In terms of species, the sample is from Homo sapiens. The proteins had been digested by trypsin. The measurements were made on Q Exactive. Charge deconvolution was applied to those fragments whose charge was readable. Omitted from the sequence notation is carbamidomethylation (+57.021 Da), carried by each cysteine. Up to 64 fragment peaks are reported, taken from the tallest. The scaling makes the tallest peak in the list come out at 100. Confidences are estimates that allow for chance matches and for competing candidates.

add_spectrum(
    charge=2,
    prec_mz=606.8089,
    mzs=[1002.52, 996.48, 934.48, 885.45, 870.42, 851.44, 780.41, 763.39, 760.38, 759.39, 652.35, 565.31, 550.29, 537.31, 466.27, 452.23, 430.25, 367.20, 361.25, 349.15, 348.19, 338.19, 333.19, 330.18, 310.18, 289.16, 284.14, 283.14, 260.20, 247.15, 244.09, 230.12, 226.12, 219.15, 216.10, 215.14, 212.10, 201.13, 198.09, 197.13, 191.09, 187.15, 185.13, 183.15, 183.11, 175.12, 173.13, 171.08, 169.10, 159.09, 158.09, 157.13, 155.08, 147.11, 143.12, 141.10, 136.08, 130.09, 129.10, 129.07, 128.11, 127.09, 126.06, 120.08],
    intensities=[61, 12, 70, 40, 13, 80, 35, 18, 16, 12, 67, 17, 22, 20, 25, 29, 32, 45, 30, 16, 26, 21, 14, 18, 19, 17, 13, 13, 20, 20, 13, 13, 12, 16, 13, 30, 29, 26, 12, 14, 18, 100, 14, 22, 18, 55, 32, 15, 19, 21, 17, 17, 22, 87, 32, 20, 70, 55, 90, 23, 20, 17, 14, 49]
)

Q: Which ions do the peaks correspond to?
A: 175.12 y1 +R; 289.16 y3 +GG; 452.23 y4 +Y; 565.31 y5 +I; 652.35 y6 +S; 780.41 y7 +Q; 851.44 y8 +A; 215.14 b2 +TL; 158.09 y1-17; 763.39 y7-17; 934.48 y9-64; 197.13 b2-18; 187.15 a2; 136.08 immonium Y

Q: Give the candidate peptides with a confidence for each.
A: TLM[+15.9949]AQSIYGGR (90%)

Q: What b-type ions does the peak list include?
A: b2.

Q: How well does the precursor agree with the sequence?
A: Calc. m/z 606.8057, error +5.3 ppm.

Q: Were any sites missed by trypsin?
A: No.

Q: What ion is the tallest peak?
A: The signal at m/z 187.15 corresponds to a2, namely the first 2 residues (TL), charge 1+, minus CO.